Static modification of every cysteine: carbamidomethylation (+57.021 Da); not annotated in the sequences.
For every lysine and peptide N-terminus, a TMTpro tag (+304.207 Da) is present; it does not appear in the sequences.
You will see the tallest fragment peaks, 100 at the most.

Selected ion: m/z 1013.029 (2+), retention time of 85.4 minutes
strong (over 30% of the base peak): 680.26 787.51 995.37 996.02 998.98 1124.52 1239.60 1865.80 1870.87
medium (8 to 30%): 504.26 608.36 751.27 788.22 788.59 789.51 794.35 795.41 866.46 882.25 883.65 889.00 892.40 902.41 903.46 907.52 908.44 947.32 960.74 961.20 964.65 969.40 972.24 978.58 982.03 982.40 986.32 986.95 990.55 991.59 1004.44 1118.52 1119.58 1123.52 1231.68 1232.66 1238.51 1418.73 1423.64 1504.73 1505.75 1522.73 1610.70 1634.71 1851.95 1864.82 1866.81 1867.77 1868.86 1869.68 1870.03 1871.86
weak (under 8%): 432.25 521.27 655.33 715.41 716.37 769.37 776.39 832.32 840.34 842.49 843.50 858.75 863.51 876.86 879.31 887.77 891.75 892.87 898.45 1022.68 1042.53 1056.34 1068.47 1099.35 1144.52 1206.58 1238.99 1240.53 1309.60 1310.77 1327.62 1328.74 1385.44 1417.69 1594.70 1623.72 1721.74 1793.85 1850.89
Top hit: SESWLTDDALVTVER
Confidence: 0.99
Mods: only the fixed ones | Chemical formula: C82[13C]7H142N20[15N]2O31 | Share of listed intensity explained: 19% | Bond coverage: 10 of 14 | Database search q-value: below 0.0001 | Protein match: Ribosomal RNA small subunit methyltransferase D (KY5_5748, A0A291QGX7) | Protein's organism: Streptomyces formicae | Precursor neutral mass: 2024.043 Da | Residues the ladder does not order: S1-E2, T6-D7, L10-V11, T12-V13
Interpreted peaks:
mz,ion
504.26,y4
521.27,b2
608.36,b3
716.37,y6
769.37,y7-H2O
776.39,b4-H2O
787.51,y7
794.35,b4
902.41,y8
907.52,b5
990.55,b6-H2O
1118.52,y10
1123.52,b7
1231.68,y11
1238.51,b8
1309.60,b9
1310.77,b9 13C
1417.69,y12
1504.73,y13
1721.74,b13
1850.89,b14

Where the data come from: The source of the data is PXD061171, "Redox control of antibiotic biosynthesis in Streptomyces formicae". Material from Streptomyces formicae was analysed. Experimental condition: material: whole-cell biomass; medium: SFM agar; time: 5 days growth. The sample was digested using trypsin. The mass spectrometer used was Orbitrap Eclipse, with CID as the fragmentation method. Low-resolution MS/MS; allow 0.5 m/z on fragment masses.